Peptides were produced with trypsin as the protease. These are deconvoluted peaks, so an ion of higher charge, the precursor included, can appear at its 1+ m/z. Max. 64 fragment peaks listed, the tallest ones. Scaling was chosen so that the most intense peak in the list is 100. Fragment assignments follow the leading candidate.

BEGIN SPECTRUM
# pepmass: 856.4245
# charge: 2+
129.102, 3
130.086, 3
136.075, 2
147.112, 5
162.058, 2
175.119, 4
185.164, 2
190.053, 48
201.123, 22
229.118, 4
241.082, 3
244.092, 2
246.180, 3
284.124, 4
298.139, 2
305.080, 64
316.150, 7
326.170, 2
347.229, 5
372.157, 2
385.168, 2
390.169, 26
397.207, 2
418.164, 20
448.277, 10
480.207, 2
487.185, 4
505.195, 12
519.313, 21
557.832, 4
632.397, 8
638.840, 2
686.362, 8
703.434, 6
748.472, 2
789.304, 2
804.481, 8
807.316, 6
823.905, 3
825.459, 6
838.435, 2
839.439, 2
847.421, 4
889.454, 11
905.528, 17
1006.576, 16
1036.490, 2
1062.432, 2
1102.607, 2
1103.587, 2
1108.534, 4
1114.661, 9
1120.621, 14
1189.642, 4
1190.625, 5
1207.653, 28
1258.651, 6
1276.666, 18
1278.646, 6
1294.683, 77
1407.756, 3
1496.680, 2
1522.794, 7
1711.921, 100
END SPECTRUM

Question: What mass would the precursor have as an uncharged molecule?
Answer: Subtract 1.00728 from the m/z and multiply the result by 2: 1710.834 Da.

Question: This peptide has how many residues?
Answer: 16 amino acid residues.

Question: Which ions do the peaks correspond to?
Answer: y1 = 147.112, y2 = 246.180, y3 = 347.229, y4 = 448.277, y5 = 519.313, y6 = 632.397, y7 = 703.434, y8 = 804.481, y9 = 905.528, y10 = 1006.576, y11 = 1120.621, y12 = 1207.653, y13 = 1294.683, y14 = 1407.756, y15 = 1522.794, b1 = 190.053, b2 = 305.080, b3 = 418.164, b4 = 505.195, b7 = 807.316, y1-H2O = 129.102, y1-NH3 = 130.086, y11-H2O = 1102.607, y11-NH3 = 1103.587, y12-H2O = 1189.642, y12-NH3 = 1190.625, y13-H2O = 1276.666, y13-H2O++ = 638.840, b2-CH4SO = 241.082, b4-H2O = 487.185, b7-H2O = 789.304, b10-H2O = 1062.432, a1 = 162.058, a3 = 390.169, prec-H2O++ = 847.421, int(IS) = 201.123, int(DI) = 229.118, int(DIS-H2O) = 298.139, int(DIS) = 316.150

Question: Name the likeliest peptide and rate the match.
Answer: (ac)-M(ox)DISSNTTTAIATTVK 99%